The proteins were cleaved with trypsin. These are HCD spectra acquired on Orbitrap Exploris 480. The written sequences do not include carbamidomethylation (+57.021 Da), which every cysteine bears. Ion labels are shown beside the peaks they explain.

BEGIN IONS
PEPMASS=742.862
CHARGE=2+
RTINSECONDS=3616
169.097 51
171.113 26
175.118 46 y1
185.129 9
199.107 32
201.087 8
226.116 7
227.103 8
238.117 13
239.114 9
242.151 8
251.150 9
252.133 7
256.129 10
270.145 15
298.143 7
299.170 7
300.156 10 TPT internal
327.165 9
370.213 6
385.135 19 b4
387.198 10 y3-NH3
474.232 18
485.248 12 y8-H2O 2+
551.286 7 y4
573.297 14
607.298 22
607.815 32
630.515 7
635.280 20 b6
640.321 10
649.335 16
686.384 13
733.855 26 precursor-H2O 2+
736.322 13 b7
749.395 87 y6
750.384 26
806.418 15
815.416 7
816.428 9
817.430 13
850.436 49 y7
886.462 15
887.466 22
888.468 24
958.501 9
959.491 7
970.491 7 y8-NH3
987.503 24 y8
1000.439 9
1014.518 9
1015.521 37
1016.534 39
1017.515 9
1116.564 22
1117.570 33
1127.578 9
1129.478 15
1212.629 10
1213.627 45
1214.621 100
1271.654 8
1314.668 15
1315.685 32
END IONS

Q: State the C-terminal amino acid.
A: The residue is arginine (R).

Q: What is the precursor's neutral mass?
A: It comes to 1483.709 Da, via (m/z − 1.00728) × 2.

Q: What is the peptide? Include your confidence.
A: (-17.03)-QASDLHTPTFTQR
Confidence: confident
Looks chimeric with: APTPTGAAELVSPDR/2 at m/z 741.38, with b2 at 169.097, b3 at 270.145, y4 at 474.232, y5 at 573.297, y6 at 686.384, y8 at 886.462, y10 at 1014.518